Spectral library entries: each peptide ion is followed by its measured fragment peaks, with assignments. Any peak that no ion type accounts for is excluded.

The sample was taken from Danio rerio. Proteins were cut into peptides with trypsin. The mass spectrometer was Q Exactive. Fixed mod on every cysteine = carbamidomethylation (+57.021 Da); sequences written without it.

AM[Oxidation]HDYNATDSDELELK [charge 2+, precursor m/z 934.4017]
129.102	73	y(1)-H2O
130.086	24	y(1)-NH3
147.113	66	y(1)
215.138	16	EL-CO internal
242.185	15	y(2)-H2O
243.133	14	EL internal
245.075	18	DE internal
253.093	76	HD internal
260.197	78	y(2)
292.139	32	b(3)-CH4SO
356.138	14	b(3)
371.226	26	y(3)-H2O
389.236	21	y(3)
407.166	41	b(4)-CH4SO
471.164	55	b(4)
502.322	31	y(4)
530.200	25	HDYN internal
570.230	18	b(5)-CH4SO
619.219	17	b(11) 2+
631.366	37	y(5)
634.227	28	b(5)
748.266	15	b(6)
755.303	13	b(7)-CH4SO
816.860	19	y(14)-NH3 2+
819.307	26	b(7)
825.367	100	y(14) 2+
833.420	38	y(7)
902.407	73	precursor-CH4SO 2+
948.443	21	y(8)
1049.499	30	y(9)
1120.539	49	y(10)
1234.574	53	y(11)
1302.476	14	b(12)-CH4SO
1366.494	20	b(12)
1397.637	63	y(12)
1512.672	67	y(13)
1649.723	19	y(14)
Chance of being right: 99%

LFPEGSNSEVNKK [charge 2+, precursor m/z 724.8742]
120.081	27	imm. F
129.102	31	y(1)-H2O
130.086	8	y(1)-NH3
147.113	20	y(1)
199.108	19	PE-CO internal
217.083	4	SE internal
227.102	16	PE internal
233.165	28	a(2)
261.160	10	b(2)
275.206	4	y(2)
389.248	4	y(3)
481.750	4	y(9) 2+
488.323	4	y(4)
546.268	6	y(10) 2+
585.789	6	y(11)-H2O 2+
586.285	12	y(11)-NH3 2+
594.796	100	y(11) 2+
659.825	5	y(12)-NH3 2+
668.331	12	y(12) 2+
704.396	4	y(6)
715.859	4	precursor-H2O 2+
716.356	5	precursor-NH3 2+
818.431	5	y(7)
962.488	30	y(9)
1042.482	5	b(10)-H2O
1091.534	15	y(10)
1188.585	29	y(11)
Chance of being right: 99%

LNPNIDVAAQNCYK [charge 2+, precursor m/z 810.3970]
129.102	10	y(1)-H2O
130.086	6	y(1)-NH3
136.076	6	imm. Y
147.113	10	y(1)
184.107	13	NP-CO internal
200.139	11	a(2)
211.107	9	b(2)-NH3
212.103	100	NP internal
228.134	26	b(2)
297.191	9	a(3)
310.175	8	y(2)
325.186	32	b(3)
422.202	10	b(4)-NH3
439.230	5	b(4)
440.213	48	PNID internal
470.206	15	y(3)
539.282	11	PNIDV internal
567.220	6	y(4)-NH3
584.249	24	y(4)
610.322	6	PNIDVA internal
688.316	6	y(12)-NH3 2+
695.282	10	y(5)-NH3
696.829	20	y(12) 2+
712.305	17	y(5)
783.343	49	y(6)
854.378	78	y(7)
953.442	38	y(8)
1068.477	74	y(9)
1181.561	34	y(10)
1295.601	16	y(11)
1392.657	19	y(12)
Chance of being right: 99%

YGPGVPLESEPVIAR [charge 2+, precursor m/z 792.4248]
127.086	2	GP-CO internal
136.075	4	imm. Y
155.081	10	GP internal
175.118	3	y(1)
183.149	3	PL-CO internal
185.128	1	IA internal
185.164	2	VI-CO internal
197.128	1	VP internal
211.143	1	PL internal
212.102	4	GPG internal
213.159	1	VI internal
246.156	1	y(2)
254.149	6	PGV internal
311.170	7	GPGV internal
340.185	2	PLE internal
347.170	4	a(4)
375.164	8	b(4)
446.238	29	a(5)
456.222	2	b(5)-H2O
474.233	10	b(5)
555.359	9	y(5)
555.809	6	y(10) 2+
682.379	2	y(13) 2+
684.406	1	y(6)
771.432	7	y(7)
882.459	1	y(8)-H2O
900.477	8	y(8)
1013.564	5	y(9)
1092.601	2	y(10)-H2O
1093.583	1	y(10)-NH3
1110.611	100	y(10)
1266.704	2	y(12)
Chance of being right: 99%